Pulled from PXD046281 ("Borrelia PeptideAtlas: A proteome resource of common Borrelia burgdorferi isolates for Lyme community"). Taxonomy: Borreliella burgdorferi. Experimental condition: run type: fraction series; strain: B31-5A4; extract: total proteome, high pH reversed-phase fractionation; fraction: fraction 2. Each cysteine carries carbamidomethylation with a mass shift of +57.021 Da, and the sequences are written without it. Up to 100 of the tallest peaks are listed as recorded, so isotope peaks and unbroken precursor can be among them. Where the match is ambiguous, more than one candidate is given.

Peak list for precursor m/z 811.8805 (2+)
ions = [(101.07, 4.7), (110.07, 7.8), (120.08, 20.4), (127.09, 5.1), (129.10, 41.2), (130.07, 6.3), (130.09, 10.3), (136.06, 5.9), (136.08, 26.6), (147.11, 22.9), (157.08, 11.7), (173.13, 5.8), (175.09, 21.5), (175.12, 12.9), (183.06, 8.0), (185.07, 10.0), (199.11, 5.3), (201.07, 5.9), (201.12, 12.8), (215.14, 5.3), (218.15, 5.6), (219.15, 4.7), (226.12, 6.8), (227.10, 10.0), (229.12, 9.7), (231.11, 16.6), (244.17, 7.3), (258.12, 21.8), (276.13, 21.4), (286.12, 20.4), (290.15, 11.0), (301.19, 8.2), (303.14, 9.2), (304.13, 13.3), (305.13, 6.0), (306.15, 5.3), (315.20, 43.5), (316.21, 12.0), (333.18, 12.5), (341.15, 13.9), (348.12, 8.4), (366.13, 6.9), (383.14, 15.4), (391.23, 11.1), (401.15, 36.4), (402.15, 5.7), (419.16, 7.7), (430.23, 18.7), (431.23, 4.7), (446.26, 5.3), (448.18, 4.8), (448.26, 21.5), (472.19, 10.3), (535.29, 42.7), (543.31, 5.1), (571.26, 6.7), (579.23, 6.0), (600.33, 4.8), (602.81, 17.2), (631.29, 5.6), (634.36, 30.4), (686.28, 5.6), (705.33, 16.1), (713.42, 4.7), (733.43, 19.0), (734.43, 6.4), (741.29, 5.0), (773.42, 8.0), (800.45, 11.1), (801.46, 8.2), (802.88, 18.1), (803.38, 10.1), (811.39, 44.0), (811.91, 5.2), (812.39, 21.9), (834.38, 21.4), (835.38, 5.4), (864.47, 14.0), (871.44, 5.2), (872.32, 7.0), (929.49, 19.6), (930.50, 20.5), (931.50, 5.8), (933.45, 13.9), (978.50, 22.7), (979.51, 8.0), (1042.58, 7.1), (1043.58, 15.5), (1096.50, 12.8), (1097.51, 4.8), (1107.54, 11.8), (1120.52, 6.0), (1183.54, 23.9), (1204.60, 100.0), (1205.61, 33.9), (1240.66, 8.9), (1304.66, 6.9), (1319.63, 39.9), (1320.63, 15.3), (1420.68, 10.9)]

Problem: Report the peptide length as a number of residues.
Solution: Peptide length = 14 residues.

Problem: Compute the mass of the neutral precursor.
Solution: Using (m/z − 1.00728) × 2, the mass is 1621.746 Da.

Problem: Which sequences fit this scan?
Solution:
1) W(+15.99)TDPENMVVSGPFK - 99%

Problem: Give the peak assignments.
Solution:
120.08,Imm-F
129.10,y1-H2O
130.09,y1-NH3
147.11,y1
175.09,a1
199.11,internal-PE-CO
227.10,internal-PE
231.11,internal-MV
276.13,a2
286.12,b2-H2O
304.13,b2
305.13,b2 isotope
341.15,internal-PEN
391.23,y3
401.15,b3-H2O
402.15,b3-H2O isotope
419.16,b3
448.26,y4
472.19,internal-PENM
535.29,y5
571.26,internal-PENMV
602.81,y11++
634.36,y6
733.43,y7
734.43,y7 isotope
741.29,b6-H2O
802.88,prec-H2O++
803.38,prec-H2O++ isotope
864.47,y8
872.32,b7-H2O
978.50,y9
979.51,y9 isotope
1204.60,y11
1205.61,y11 isotope
1319.63,y12
1320.63,y12 isotope
1420.68,y13

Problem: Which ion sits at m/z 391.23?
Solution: The annotation at m/z 391.23 is y3, which stands for the last 3 residues (PFK), charge 1+.

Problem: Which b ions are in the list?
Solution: b2 and b3.